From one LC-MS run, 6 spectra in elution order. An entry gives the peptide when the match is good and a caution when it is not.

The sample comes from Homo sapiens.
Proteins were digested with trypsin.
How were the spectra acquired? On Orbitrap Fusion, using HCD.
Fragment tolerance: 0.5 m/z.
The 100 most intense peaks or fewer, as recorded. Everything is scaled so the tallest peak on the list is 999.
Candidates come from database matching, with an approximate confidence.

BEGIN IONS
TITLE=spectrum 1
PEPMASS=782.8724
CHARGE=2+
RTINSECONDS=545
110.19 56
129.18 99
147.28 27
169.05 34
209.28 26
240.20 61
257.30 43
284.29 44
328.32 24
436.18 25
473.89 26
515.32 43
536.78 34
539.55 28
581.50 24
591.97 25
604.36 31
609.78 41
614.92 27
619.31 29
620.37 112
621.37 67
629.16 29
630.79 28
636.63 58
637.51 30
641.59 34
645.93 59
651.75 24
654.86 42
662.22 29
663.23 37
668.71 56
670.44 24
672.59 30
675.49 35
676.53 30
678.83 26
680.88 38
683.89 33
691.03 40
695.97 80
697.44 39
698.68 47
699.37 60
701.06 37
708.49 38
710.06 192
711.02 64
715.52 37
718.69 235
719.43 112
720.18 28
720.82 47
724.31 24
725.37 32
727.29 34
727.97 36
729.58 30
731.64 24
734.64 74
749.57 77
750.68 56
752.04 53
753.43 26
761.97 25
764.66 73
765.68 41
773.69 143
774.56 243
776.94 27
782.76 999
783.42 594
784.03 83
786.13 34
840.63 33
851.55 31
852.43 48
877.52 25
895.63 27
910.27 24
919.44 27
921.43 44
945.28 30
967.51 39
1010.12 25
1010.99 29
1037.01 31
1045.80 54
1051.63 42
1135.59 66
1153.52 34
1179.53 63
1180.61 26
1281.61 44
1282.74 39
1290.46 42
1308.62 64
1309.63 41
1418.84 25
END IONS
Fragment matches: 147.28: y1, 284.29: y2, 749.57: y5, 921.43: y7, 1179.53: y9, 1308.62: y10, 654.86: y10 2+, 718.69: y11 2+, 257.30: b2, 515.32: b4, 715.52: b6, 967.51: b8, 1153.52: b9, 1281.61: b10, 129.18: y1-H2O, 240.20: b2-NH3, 697.44: b6-H2O, 1135.59: b9-H2O, 710.06: b11 2+ or y11-H2O 2+, 773.69: parent-H2O 2+, 110.19: H immonium, 1180.61: y9 isotope, 1282.74: b10 isotope, 1309.63: y10 isotope
Candidates, best first:
1. KKEEEATEWQHK with a sodium ion in place of a proton (+21.982 Da); the site is not settled | 0.90

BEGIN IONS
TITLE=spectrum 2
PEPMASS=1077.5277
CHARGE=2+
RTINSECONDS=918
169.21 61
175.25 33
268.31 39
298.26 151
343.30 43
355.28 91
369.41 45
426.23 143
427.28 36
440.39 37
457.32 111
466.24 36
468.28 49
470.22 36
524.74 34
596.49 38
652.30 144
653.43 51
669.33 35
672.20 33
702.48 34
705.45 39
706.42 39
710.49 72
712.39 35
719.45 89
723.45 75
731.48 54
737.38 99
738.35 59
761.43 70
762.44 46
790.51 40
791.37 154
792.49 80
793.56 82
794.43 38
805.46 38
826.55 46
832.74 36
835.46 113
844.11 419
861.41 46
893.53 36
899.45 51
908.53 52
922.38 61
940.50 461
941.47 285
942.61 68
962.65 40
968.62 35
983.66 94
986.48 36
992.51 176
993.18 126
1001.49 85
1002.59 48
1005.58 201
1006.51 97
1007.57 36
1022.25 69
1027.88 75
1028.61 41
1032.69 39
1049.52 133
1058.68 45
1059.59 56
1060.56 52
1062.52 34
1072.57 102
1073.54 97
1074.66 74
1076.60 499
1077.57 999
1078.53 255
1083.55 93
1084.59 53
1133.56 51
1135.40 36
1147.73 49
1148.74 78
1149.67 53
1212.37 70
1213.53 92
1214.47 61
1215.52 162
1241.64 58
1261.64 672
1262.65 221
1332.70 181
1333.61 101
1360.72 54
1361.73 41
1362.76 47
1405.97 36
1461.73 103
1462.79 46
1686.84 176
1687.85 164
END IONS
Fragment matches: 175.25: y1, 719.45: y7, 790.51: y8, 861.41: y9, 1049.52: y11, 1261.64: y13, 1332.70: y14, 1461.73: y15, 731.48: y15 2+, 1686.84: y17, 844.11: y17 2+, 908.53: y18 2+, 992.51: y20 2+, 268.31: b3, 468.28: b5, 893.53: b9, 343.30: y2-NH3, 702.48: y7-NH3, 899.45: y18-H2O 2+, 983.66: y20-H2O 2+, 805.46: b8-NH3, 440.39: a5, 1262.65: y13 isotope, 1333.61: y14 isotope, 1462.79: y15 isotope, 1687.85: y17 isotope
Candidates, best first:
1. VAPAEPQEAPDSTAAGGSASK[Carbamidomethyl]R | 0.70

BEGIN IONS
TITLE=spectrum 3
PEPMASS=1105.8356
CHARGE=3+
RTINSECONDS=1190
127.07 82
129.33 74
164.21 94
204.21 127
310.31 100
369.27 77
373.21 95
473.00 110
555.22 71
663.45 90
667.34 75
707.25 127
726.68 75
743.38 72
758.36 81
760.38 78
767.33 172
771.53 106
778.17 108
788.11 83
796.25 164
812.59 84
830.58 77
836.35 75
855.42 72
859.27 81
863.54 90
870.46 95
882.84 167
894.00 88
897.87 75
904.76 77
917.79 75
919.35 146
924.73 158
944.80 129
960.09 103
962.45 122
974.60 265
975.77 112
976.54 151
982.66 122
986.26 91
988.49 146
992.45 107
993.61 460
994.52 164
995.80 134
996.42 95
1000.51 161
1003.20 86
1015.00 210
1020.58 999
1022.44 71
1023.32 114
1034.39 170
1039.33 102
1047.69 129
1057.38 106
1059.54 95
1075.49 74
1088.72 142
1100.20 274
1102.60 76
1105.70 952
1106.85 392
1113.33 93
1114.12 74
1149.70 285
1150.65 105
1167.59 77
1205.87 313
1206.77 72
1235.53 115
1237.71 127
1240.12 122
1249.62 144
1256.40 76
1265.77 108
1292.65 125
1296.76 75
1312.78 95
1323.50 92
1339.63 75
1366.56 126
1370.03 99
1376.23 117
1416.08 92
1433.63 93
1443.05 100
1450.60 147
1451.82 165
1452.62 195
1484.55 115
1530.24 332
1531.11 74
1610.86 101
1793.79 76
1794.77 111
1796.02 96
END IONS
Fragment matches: 369.27: y3, 767.33: y7, 993.61: y9, 1205.87: y11, 667.34: y12 2+, 796.25: y15 2+, 917.79: y25 3+, 1433.63: y26 2+, 988.49: y27 3+, 1530.24: y28 2+, 1020.58: y28 3+, 129.33: b2 2+, 863.54: b15 2+, 663.45: y6-NH3, 976.54: y9-NH3, 870.46: b8-NH3, 1339.63: a12, 1100.20: parent-H2O 3+, 994.52: y9 isotope, 1206.77: y11 isotope
Candidates, best first:
1. QQPPN[Deamidated]SFSQQHSETQGAEKPDPESSHSPPR | 0.30
2. Q[Deamidated]QPPNSFSQQHSETQGAEKPDPESSHSPPR | 0.10
3. QQPPNSFSQQHSETQ[Deamidated]GAEKPDPESSHSPPR | 0.05
4. QQPPNSFSQQ[Deamidated]HSETQGAEKPDPESSHSPPR | 0.05
Same sequence; the site is what is uncertain.

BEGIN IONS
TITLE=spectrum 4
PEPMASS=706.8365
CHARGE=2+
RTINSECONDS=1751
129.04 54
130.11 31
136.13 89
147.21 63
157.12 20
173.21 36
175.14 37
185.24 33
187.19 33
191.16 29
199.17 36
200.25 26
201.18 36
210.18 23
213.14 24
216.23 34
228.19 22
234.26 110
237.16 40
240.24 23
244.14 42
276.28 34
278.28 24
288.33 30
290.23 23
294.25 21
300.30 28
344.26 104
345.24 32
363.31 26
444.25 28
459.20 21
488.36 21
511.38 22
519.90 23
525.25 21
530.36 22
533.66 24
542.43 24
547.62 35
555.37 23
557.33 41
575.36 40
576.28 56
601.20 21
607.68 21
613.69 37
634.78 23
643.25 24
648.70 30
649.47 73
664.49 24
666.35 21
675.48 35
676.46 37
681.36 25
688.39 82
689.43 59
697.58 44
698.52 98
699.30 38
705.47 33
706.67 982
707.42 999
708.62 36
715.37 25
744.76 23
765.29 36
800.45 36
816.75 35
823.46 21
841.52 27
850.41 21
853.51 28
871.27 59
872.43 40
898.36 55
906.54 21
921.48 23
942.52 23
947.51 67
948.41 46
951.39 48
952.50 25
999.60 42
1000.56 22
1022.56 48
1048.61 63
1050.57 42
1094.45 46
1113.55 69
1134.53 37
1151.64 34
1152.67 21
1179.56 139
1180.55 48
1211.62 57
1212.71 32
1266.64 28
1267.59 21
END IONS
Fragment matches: no ion series assigned
Candidates, best first: unassigned

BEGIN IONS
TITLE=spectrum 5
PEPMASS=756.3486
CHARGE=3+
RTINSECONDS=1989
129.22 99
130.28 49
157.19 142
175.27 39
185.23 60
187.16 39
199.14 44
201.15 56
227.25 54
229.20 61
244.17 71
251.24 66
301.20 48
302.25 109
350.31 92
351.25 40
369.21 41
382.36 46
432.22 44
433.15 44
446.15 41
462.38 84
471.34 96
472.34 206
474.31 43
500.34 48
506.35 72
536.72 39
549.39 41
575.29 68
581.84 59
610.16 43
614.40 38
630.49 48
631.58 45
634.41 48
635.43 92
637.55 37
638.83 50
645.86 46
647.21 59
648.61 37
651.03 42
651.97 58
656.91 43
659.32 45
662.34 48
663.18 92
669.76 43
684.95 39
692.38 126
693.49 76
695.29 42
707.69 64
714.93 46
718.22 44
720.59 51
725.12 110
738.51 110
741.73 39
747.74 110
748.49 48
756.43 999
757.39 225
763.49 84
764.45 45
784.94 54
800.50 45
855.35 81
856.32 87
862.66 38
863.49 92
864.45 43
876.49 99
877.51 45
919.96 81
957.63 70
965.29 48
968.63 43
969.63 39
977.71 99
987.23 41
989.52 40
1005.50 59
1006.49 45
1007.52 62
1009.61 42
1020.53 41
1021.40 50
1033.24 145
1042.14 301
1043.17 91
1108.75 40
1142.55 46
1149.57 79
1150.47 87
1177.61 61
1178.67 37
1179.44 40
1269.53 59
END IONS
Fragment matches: 446.15: y4, 575.29: y5, 662.34: y6, 763.49: y7, 382.36: y7 2+, 876.49: y8, 1005.50: y9, 1269.53: y11, 635.43: y11 2+, 741.73: y13 2+, 919.96: y17 2+, 977.71: y18 2+, 1042.14: y19 2+, 185.23: b2, 1149.57: b11, 129.22: y1-H2O, 157.19: a2, 855.35: y16 2+ or a9, 764.45: y7 isotope, 877.51: y8 isotope, 1006.49: y9 isotope
Candidates, best first:
1. AIEDEGGNPDEIEITSEGNKK + a sodium ion in place of a proton (+21.982 Da) (site open) | 0.90

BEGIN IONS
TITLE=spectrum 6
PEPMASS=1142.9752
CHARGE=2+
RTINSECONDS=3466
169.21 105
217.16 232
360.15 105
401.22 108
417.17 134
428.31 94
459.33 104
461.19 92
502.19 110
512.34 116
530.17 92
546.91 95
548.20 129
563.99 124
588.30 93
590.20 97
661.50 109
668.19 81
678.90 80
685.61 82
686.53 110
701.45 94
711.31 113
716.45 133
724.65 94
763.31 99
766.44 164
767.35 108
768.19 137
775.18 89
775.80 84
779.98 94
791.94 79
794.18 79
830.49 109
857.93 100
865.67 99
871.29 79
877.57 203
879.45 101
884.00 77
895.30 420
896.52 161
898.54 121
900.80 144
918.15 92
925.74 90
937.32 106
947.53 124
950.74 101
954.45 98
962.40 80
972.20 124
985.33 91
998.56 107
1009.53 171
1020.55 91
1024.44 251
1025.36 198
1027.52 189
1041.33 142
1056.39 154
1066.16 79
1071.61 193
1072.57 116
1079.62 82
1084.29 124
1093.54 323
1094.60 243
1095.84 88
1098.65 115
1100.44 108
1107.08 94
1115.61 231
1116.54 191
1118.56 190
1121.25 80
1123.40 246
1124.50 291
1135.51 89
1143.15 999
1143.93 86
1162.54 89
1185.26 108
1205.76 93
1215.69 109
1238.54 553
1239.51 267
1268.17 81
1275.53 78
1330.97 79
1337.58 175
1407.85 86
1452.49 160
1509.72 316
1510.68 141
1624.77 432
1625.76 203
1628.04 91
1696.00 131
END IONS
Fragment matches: 766.44: y6, 895.30: y7, 1024.44: y8, 1123.40: y9, 1238.54: y10, 1337.58: y11, 1452.49: y12, 1509.72: y13, 1624.77: y14, 360.15: b3, 590.20: b5, 1162.54: b11, 417.17: y3-H2O, 217.16: a2, 1025.36: y8 isotope, 1239.51: y10 isotope, 1510.68: y13 isotope, 1625.76: y14 isotope
Candidates, best first:
1. LMDDDAN[Deamidated]GDVDVEESDEFLR | 0.90